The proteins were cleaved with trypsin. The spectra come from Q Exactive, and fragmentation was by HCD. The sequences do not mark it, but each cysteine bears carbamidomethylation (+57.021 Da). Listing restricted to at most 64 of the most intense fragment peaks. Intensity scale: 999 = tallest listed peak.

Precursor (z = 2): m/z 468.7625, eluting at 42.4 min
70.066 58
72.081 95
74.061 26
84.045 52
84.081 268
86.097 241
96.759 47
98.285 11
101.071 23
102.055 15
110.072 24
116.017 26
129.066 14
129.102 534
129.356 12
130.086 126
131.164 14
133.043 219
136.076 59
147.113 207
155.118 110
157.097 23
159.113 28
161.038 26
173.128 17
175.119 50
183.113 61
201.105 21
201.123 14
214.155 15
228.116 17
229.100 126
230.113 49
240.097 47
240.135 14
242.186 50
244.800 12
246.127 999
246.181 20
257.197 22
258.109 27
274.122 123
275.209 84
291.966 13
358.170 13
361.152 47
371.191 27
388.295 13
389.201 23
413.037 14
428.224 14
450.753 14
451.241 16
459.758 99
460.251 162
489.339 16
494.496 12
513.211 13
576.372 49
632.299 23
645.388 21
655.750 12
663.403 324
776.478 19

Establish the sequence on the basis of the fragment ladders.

The 2+ precursor ion, m/z 468.7625, has neutral mass 935.510 Da.

y series, C-terminal end first, starting from the mass of water plus a proton (19.018):
y1 147.113: +128.095 = K
y2 275.209: +128.096 = K
y3 388.295: +113.086 = L/I
y4 489.339: +101.044 = T
y5 576.372: +87.033 = S
y6 663.403: +87.031 = S
y7 776.478: +113.075 = L/I
Gap between the last y ion and the whole peptide (MH+): 160.04 = C(+57.02)

b ions read from the N-terminal end; the starting point is a proton (1.007):
b2 274.122: +273.115 = possibly C(+57.02) + L/I, or S + W (order not shown)
b3 361.152: +87.030 = S

The matched sequence, CLSSTLKK, has a theoretical mass of 935.511 Da. Caveat: nothing in these steps tells L from I.

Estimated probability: 99%
Assigned peaks:
147.113	y1
275.209	y2
388.295	y3
489.339	y4
576.372	y5
663.403	y6
776.478	y7
274.122	b2
361.152	b3
129.102	y1-H2O
130.086	y1-NH3
257.197	y2-H2O
645.388	y6-H2O
133.043	a1
246.127	a2
459.758	p-H2O 2+
460.251	p-NH3 2+
173.128	int. LS-CO
183.113	int. LS-H2O
201.123	int. LS
242.186	int. LK
389.201	int. LSST
74.061	Imm-T
84.081	Imm-K-NH3
86.097	Imm-L/I